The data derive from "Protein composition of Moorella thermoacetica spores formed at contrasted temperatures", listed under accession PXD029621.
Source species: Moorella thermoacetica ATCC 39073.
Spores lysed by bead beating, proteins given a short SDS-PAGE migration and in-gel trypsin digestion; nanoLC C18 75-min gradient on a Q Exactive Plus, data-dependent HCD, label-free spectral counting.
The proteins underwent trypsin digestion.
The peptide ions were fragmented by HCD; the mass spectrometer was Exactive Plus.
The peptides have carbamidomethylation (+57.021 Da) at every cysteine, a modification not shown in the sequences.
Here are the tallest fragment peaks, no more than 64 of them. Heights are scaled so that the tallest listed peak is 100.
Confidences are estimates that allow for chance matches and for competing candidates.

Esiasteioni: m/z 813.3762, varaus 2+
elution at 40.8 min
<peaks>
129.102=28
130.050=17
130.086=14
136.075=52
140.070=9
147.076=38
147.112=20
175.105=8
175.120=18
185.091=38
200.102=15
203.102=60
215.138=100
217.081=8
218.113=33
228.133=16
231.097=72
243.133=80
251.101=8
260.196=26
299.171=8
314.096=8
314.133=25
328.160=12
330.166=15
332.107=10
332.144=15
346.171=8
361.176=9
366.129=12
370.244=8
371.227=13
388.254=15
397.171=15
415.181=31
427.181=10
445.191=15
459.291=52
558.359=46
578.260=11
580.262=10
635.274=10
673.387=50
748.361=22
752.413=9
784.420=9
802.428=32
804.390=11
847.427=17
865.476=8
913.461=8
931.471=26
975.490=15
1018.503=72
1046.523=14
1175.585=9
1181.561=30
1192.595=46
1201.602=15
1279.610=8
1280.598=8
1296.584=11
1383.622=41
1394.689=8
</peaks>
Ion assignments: 147.11 y1, 260.20 y2, 388.25 y3, 459.29 y4, 558.36 y5, 673.39 y6, 802.43 y7, 931.47 y8, 1018.50 y9, 1181.56 y10, 1296.58 y11, 1383.62 y12, 243.13 b2, 330.17 b3, 445.19 b4, 129.10 y1-H2O, 130.09 y1-NH3, 370.24 y3-H2O, 371.23 y3-NH3, 784.42 y7-H2O, 913.46 y8-H2O, 427.18 b4-H2O, 215.14 a2, 200.10 int(AQ), 217.08 int(ES), 251.10 int(YS), 299.17 int(VAQ), 314.10 int(ESD-H2O), 332.11 int(ESD), 366.13 int(SDY), 415.18 int(EDVA), 136.08 imm(Y)
Likeliest peptide: LESDYSEEDVAQLK
Confidence in the match: fairly confident, 90%
Modified residues: none; Monoisotopic mass: 1624.7468 Da; Intensity explained: 59%; Bond coverage: 12 of 13; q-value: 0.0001; Order not fixed by the main ion series: L1-E2